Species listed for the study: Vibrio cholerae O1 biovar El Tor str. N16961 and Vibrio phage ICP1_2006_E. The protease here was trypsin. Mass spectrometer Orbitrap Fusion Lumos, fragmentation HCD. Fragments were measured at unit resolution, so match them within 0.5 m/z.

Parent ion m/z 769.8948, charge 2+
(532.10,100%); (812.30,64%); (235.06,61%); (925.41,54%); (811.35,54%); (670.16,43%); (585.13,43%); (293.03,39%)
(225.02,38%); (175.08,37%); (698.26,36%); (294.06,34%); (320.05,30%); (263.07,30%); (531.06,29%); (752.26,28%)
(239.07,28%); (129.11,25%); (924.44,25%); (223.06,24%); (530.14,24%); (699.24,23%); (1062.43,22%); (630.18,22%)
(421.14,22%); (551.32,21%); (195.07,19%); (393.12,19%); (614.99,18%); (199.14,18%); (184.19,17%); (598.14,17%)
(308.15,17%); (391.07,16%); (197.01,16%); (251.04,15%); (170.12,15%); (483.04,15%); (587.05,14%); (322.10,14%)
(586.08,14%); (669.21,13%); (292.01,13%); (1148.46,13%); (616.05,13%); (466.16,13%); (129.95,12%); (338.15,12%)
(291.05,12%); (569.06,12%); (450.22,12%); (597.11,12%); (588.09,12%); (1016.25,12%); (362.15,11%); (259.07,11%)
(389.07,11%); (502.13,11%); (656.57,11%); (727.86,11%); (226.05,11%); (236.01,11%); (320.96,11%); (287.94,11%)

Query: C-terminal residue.
Arginine (R)

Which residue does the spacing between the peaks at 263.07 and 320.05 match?
Delta = 56.98; match: glycine (G) (residue mass 57.02).

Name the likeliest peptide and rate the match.
DFGASHIIIGHSER
How sure: 0.99

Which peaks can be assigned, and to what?
235.06: a2
811.35: y7
585.13: y5
175.08: y1
698.26: y6
320.05: b3
263.07: b2
924.44: y8
391.07: y3 or b4
586.08: y5 isotope
292.01: a3
1148.46: b11 or y10
597.11: b6-H2O

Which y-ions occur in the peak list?
y1, y5, y6, y7 and y8.